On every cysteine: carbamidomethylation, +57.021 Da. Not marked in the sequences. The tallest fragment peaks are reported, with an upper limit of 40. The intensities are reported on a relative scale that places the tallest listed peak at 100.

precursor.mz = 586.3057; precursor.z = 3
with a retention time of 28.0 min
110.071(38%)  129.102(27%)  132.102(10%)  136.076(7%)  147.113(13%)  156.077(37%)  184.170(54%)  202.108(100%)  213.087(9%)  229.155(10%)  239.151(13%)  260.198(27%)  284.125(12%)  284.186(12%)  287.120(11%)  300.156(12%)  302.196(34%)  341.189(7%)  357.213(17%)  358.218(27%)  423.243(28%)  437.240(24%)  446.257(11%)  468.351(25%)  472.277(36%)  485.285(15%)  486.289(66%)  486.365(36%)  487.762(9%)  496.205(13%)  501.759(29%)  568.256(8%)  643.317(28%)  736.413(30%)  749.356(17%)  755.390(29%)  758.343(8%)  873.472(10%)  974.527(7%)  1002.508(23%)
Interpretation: VRPPGATGHEPADPDIK
Estimated confidence: 90%
Also possible: nothing close
PTMs: none; Theoretical neutral mass: 1755.8904 Da; Mass error: +2.8 ppm; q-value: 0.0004; Source protein: alpha-1,2-Mannosidase (man1a1, Q5RHM7); Residues: 142-158; Specificity: one end was not made by the enzyme
Fragment matches:
147.113 → y1
260.198 → y2
472.277 → y4
755.390 → y7
736.413 → b8
873.472 → b9
437.240 → b9^2+
1002.508 → b10
501.759 → b10^2+
643.317 → b13^2+
749.356 → b15^2+
129.102 → y1-H2O
357.213 → y3-H2O
239.151 → b2-NH3
284.125 → internal PAD
496.205 → internal PADPD
110.071 → immonium H

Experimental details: The origin of the sample is Danio rerio. Sample conditions: material: gut; genotype: wild type. The proteins had been digested by trypsin. The peptide ions were fragmented by HCD; the mass spectrometer was Orbitrap Exploris 480.